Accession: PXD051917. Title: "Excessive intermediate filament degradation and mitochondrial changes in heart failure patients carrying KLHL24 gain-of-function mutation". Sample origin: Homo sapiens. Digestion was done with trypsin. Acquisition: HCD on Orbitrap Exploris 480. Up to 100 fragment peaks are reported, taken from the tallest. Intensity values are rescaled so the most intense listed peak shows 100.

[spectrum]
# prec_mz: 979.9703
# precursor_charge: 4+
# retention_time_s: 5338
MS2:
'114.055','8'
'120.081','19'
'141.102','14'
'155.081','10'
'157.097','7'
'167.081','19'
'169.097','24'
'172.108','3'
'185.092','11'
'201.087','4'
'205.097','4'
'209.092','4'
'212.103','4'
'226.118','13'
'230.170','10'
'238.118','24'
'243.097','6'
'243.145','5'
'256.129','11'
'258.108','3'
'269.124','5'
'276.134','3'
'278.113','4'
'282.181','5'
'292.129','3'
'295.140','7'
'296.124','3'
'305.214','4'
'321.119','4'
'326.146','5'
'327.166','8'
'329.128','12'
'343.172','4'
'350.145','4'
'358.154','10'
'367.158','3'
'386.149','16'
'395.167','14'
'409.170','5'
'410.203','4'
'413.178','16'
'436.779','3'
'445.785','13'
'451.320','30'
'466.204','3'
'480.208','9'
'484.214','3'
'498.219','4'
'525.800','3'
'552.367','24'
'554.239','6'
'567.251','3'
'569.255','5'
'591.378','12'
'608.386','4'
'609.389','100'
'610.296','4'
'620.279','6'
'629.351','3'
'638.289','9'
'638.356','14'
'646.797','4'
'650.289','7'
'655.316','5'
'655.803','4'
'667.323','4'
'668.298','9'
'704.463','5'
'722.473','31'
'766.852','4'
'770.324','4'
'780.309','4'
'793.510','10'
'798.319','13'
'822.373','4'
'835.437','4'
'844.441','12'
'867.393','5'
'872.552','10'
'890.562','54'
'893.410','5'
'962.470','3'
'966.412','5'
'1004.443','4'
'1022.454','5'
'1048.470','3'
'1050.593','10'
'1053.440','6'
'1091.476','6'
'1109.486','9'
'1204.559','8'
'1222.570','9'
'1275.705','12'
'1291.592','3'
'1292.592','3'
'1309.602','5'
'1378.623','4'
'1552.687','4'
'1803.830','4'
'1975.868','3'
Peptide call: [Acetyl]-AEPSAATQSHSISSSSFGAEPSAPGGGGSPGAC[Carbamidomethyl]PALGTK[TMTpro]
Est. probability: 90%
Competing matches: none in contention
Theoretical neutral mass: 3915.8506 Da | Precursor mass error: +0.4 ppm | Matched intensity: 78% | Bond coverage: 17 of 38 | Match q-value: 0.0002 | Protein: Reticulon-3 (RTN3, O95197) | Protein's organism: Homo sapiens | Order not shown by the fragments: P3-A5, T7-H10, S14-A23, P24-S29, P30-A32
Labelled peaks: y3 = 609.389, y6 = 890.562, y4 = 722.473, y1 = 451.320, internal PSA-H2O = 238.118, internal AP = 169.097, y2 = 552.367, internal PS-H2O = 167.081, Imm-F = 120.081, internal PGGGGS = 413.178, internal PGAC[Carbamidomethyl] = 386.149, internal AP-CO = 141.102, y10^2+ = 638.356, y6^2+ = 445.785, internal APG = 226.118, y16^2+ = 844.441, y3-H2O = 591.378, y10 = 1275.705, internal AC[Carbamidomethyl]P = 329.128, internal PSA = 256.129, internal PS = 185.092, y5 = 793.510, internal PG = 155.081, y6-H2O = 872.552, y7 = 1050.593, b11 = 1109.486, b5-H2O = 480.208, b12 = 1222.570, b1 = 114.055, b12-H2O = 1204.559, internal PSAA = 327.166, internal PS-CO = 157.097, internal PGAC[Carbamidomethyl]PA = 554.239, b2 = 243.097, b11-H2O = 1091.476, internal PGGGG = 326.146, b10 = 1022.454, y4-H2O = 704.463, b4-H2O = 409.170, b13 = 1309.602, internal PAL = 282.181, internal PGGG = 269.124, b6 = 569.255, b13-NH3^2+ = 646.797, internal FG = 205.097, tag ion = 305.214, b5 = 498.219, y16-H2O^2+ = 835.437, internal PSAPG = 410.203, internal PGG = 212.103, b16-H2O = 1552.687, b10-H2O = 1004.443, internal AE = 201.087, b14-H2O = 1378.623, y6-H2O^2+ = 436.779, b13-H2O isotope = 1292.592, y7^2+ = 525.800, b13-H2O = 1291.592, internal SFG = 292.129, internal FGA = 276.134, internal GAE = 258.108, y10-H2O^2+ = 629.351